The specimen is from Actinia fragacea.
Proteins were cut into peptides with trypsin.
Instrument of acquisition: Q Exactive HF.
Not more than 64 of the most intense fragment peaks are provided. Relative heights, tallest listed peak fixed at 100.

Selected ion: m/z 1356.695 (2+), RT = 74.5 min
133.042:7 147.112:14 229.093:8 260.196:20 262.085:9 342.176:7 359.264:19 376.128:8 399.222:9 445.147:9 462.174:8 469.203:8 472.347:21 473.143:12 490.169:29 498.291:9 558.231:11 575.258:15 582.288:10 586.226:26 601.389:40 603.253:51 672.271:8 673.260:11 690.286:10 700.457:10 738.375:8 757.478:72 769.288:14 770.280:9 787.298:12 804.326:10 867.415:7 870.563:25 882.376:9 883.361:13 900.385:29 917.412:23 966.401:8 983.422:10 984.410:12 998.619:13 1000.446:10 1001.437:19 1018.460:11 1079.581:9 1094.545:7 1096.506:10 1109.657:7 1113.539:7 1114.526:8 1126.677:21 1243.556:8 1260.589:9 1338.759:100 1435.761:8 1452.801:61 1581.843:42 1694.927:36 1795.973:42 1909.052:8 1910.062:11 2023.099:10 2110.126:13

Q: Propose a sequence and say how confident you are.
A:
- C[Carbamidomethyl]TNNLTNLTLDNPDQQIGVELVIK (99%)

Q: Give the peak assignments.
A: 1338.76 y12; 757.48 y7; 1452.80 y13; 603.25 b5; 601.39 y5; 490.17 b4; 586.23 b5-NH3; 870.56 y8; 472.35 y4; 1126.68 y10; 260.20 y2; 359.26 y3; 575.26 a5; 147.11 y1; 2110.13 y19; 998.62 y9; 473.14 b4-NH3; 700.46 y6; 582.29 PDQQI internal; 262.09 b2; 1260.59 b11; 399.22 IGVE internal; 376.13 b3; 1435.76 y13-NH3; 1243.56 b11-NH3; 462.17 a4; 469.20 PDQQ internal; 229.09 NN internal; 342.18 NNL internal; 1109.66 y10-NH3; 133.04 a1